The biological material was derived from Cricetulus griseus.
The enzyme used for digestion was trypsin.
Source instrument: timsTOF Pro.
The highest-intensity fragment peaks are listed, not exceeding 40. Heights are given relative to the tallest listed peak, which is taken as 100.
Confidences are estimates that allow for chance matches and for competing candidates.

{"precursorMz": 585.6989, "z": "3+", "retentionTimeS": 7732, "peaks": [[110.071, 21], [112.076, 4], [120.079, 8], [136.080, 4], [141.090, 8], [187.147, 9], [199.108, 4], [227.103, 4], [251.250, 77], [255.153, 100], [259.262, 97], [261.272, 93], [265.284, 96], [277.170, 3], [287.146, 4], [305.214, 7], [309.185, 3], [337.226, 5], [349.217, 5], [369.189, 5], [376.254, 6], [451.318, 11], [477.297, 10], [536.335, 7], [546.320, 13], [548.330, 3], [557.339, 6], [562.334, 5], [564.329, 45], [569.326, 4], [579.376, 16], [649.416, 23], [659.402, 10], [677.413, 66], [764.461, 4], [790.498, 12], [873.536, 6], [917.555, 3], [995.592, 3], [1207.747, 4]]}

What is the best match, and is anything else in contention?
  (tmtpro)-ATSLITTLAQK(tmtpro) | 0.99

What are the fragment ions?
[(451.32, "y1"), (579.38, "y2"), (376.25, "b1"), (477.30, "b2"), (564.33, "b3"), (677.41, "b4"), (790.50, "b5"), (546.32, "b3-H2O"), (659.40, "b4-H2O"), (873.54, "b6-H2O"), (536.34, "a3"), (649.42, "a4"), (305.21, "whole tag")]